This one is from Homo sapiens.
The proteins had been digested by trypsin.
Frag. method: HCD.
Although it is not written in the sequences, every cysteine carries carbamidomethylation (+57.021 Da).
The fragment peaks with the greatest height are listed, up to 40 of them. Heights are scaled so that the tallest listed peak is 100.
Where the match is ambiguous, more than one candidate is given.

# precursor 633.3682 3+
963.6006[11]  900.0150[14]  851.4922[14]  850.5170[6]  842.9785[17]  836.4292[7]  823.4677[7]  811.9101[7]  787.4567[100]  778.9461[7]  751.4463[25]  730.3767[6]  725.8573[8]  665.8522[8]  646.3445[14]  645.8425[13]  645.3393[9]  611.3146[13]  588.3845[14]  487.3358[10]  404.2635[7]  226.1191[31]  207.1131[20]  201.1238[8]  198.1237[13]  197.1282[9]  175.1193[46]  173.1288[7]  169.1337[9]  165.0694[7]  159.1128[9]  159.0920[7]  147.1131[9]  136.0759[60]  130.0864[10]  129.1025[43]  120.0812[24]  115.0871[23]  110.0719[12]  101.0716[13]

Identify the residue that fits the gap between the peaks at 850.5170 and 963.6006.
Subtraction gives 113.0836, which matches the residue mass of leucine or isoleucine (L/I) (113.0841).

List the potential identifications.
#1 VPQPERLDLVYTALKR | 99%

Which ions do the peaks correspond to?
787.4567 = y13 2+, 136.0759 = imm Y, 175.1193 = y1, 226.1191 = int(PQ), 751.4463 = y6, 842.9785 = y14-NH3 2+, 900.0150 = y15 2+, 588.3845 = y5, 851.4922 = y14 2+, 101.0716 = imm Q, 198.1237 = int(PQ-CO), 611.3146 = int(PERLD), 963.6006 = y8, 487.3358 = y4, 169.1337 = a2, 197.1282 = b2, 778.9461 = y13-NH3 2+, 850.5170 = y7

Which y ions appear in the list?
y1, y4, y5, y6, y7, y8, y13, y14 and y15.